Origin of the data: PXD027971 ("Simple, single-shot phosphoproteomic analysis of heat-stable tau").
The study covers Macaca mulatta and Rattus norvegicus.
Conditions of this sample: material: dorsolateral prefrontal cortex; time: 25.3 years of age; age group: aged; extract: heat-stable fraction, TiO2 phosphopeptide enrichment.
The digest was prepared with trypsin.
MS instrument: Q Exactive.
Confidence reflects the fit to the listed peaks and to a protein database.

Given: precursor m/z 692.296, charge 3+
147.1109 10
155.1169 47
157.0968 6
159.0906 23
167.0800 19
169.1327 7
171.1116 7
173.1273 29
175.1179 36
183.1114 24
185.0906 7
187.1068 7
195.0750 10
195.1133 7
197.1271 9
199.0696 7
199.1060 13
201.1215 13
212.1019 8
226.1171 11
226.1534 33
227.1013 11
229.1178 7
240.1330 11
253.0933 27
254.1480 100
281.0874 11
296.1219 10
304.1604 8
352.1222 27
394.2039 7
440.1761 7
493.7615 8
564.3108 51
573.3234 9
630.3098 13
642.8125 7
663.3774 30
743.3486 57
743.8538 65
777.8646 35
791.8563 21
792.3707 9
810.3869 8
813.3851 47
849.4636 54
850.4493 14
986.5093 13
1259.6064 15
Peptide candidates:
- S[Phospho]LAAS[Phospho]PEGSEHWVFIER, very strong
PTMs: phosphorylation on S1 and phosphorylation on S5 | Calculated monoisotopic mass: 2073.8598 Da | Cleavages seen: 10 of 16 | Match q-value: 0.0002 | Measured neutral mass: 2073.866 Da
Identified fragments: 159.09 is imm W, 175.12 is y1, 183.11 is b2-H3PO4, 199.11 is internal PE-CO, 227.10 is internal PE, 253.09 is a2, 254.15 is b3-H3PO4, 281.09 is b2, 304.16 is y2, 352.12 is b3, 493.76 is y7²⁺, 564.31 is y4, 630.31 is y10²⁺, 663.38 is y5, 743.35 is y12²⁺, 743.85 is y12²⁺ isotope, 777.86 is y13-H3PO4²⁺, 813.39 is y14-H3PO4²⁺, 849.46 is y6, 986.51 is y7, 1259.61 is y10